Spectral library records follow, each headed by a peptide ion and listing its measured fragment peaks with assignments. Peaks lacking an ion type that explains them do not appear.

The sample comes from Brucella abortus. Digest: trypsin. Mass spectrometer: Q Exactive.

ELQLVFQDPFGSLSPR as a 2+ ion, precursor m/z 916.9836
- 120.082 : 3 "imm(F)"
- 214.156 : 4 "int LQ-CO"
- 225.124 : 13 "b2-H2O"
- 242.151 : 14 "int LQ"
- 243.135 : 5 "b2"
- 272.171 : 7 "y2"
- 353.182 : 40 "b3-H2O"
- 359.206 : 3 "y3"
- 371.193 : 40 "b3"
- 466.268 : 6 "b4-H2O"
- 484.275 : 17 "b4"
- 583.342 : 4 "b5"
- 860.465 : 100 "y8"
- 975.488 : 18 "y9"
- 1086.530 : 6 "y10-NH3"
- 1103.542 : 18 "y10"
- 1250.624 : 70 "y11"
- 1349.691 : 25 "y12"
- 1462.760 : 6 "y13"
Confidence: 0.99

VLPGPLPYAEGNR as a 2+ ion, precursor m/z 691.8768
- 155.082 : 19 "int PG"
- 175.120 : 6 "y1"
- 185.165 : 9 "a2"
- 252.135 : 16 "int PGP"
- 346.183 : 5 "y3"
- 403.694 : 9 "y7^2+"
- 508.759 : 5 "y9^2+"
- 585.802 : 48 "y11^2+"
- 806.382 : 100 "y7"
- 1016.514 : 9 "y9"
- 1073.533 : 17 "y10"
- 1170.590 : 21 "y11"
Confidence: 0.99

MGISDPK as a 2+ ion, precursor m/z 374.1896
- 129.103 : 31 "y1-H2O"
- 130.087 : 16 "y1-NH3"
- 147.113 : 28 "y1"
- 189.070 : 14 "b2"
- 226.156 : 20 "y2-H2O"
- 227.141 : 2 "y2-NH3"
- 244.166 : 100 "y2"
- 446.227 : 4 "y4"
- 559.312 : 4 "y5"
- 616.333 : 30 "y6"
Confidence: 0.99

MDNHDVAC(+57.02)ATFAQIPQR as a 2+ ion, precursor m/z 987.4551
- 175.119 : 8 "y1"
- 252.109 : 6 "int NH"
- 383.206 : 10 "y3-NH3"
- 400.231 : 100 "y3"
- 470.184 : 30 "a4"
- 498.175 : 11 "b4"
- 513.316 : 31 "y4"
- 596.183 : 11 "b5-NH3"
- 613.204 : 77 "b5"
- 783.310 : 32 "b7"
- 807.399 : 11 "y14^2+"
- 859.479 : 11 "y7"
- 864.418 : 7 "y15^2+"
- 960.525 : 32 "y8"
- 978.458 : 8 "precursor-H2O^2+"
- 978.942 : 8 "precursor-NH3^2+"
- 1031.571 : 40 "y9"
- 1191.596 : 62 "y10"
- 1262.635 : 93 "y11"
- 1361.701 : 50 "y12"
- 1476.739 : 64 "y13"
- 1574.670 : 8 "b14"
Confidence: 0.99

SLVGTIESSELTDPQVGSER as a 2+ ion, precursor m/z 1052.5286
- 173.129 : 6 "a2"
- 201.124 : 4 "b2"
- 440.250 : 16 "b5-H2O"
- 448.214 : 17 "y4"
- 553.331 : 6 "b6-H2O"
- 772.396 : 100 "y7"
- 887.417 : 12 "y8"
- 988.472 : 18 "y9"
- 1101.555 : 17 "y10"
- 1230.597 : 5 "y11"
- 1317.631 : 7 "y12"
- 1404.653 : 20 "y13"
Confidence: 0.99